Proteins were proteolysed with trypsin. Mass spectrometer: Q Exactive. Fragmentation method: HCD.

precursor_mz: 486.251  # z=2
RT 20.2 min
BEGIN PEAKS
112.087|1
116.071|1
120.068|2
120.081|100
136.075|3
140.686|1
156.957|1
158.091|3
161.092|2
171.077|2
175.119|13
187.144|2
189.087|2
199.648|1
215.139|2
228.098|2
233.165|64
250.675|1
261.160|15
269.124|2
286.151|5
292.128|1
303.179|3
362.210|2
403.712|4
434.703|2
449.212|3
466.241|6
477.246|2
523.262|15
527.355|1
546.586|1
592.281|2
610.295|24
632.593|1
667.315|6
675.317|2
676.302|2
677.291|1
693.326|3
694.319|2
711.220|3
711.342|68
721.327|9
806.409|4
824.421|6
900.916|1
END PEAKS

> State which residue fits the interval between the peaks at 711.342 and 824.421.
Difference 113.079, in line with leucine or isoleucine (L/I) (residue mass 113.084).

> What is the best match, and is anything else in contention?
FLTSGYQR
Match probability: 99%

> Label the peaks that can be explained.
112.087 -> Imm-R-NH3, 120.081 -> Imm-F, 136.075 -> Imm-Y, 158.091 -> y1-NH3, 161.092 -> int(TS-CO), 171.077 -> int(TS-H2O), 175.119 -> y1, 187.144 -> int(LT-CO), 189.087 -> int(TS), 215.139 -> int(LT), 233.165 -> a2, 261.160 -> b2, 286.151 -> y2-NH3, 292.128 -> int(YQ), 303.179 -> y2, 362.210 -> b3, 403.712 -> y7-H2O 2+, 449.212 -> y3-NH3, 466.241 -> y3, 477.246 -> parent-H2O 2+, 523.262 -> y4, 592.281 -> y5-H2O, 610.295 -> y5, 693.326 -> y6-H2O, 694.319 -> y6-NH3, 711.342 -> y6, 806.409 -> y7-H2O, 824.421 -> y7

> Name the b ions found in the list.
b2 and b3.

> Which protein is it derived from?
Alpha-2-macroglobulin (LOC106595191, A0ABM3E898), residues 1026 to 1033 (shared; other genes: 5).

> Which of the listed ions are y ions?
y1, y2, y3, y4, y5, y6 and y7.